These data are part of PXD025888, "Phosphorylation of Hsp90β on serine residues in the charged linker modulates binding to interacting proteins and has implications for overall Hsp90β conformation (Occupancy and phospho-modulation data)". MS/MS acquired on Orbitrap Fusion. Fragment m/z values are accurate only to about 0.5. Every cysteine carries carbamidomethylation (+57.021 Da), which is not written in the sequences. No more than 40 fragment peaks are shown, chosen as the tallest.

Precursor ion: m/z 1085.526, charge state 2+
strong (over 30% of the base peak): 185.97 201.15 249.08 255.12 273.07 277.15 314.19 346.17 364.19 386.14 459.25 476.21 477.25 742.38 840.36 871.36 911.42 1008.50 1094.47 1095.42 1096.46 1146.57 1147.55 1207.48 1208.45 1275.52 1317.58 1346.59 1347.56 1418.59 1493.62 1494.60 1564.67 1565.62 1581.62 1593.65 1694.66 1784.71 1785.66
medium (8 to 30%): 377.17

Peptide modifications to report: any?
Modified: yes (a heavy SILAC label on K19).

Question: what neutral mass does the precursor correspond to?
The value is 2169.037 Da, the product of (m/z − 1.00728) and 2.

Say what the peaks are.
y4 = 476.21, y6 = 742.38, y7 = 871.36, y9 = 1146.57, y10 = 1275.52, y11 = 1346.59, y12 = 1493.62, y13 = 1564.67, y15 = 1784.71, b2 = 185.97, b3 = 273.07, b4 = 386.14, b15 = 1694.66, b18 2+ = 1008.50, b3-H2O = 255.12, y9 M+1 = 1147.55, y11 M+1 = 1347.56, y12 M+1 = 1494.60, y15 M+1 = 1785.66

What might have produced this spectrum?
GQSLGYAFAEFQEHEHALK[Label:13C(6)15N(2)]
Confidence: 0.99

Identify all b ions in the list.
b2, b3, b4, b15 and b18.

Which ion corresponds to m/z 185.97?
The annotation at m/z 185.97 is b2, which stands for the first 2 residues (GQ), charge 1+.

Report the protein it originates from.
RNA-binding protein 28 (RBM28, Q9NW13), residues 537 to 555.

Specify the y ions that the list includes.
y4, y6, y7, y9, y10, y11, y12, y13 and y15.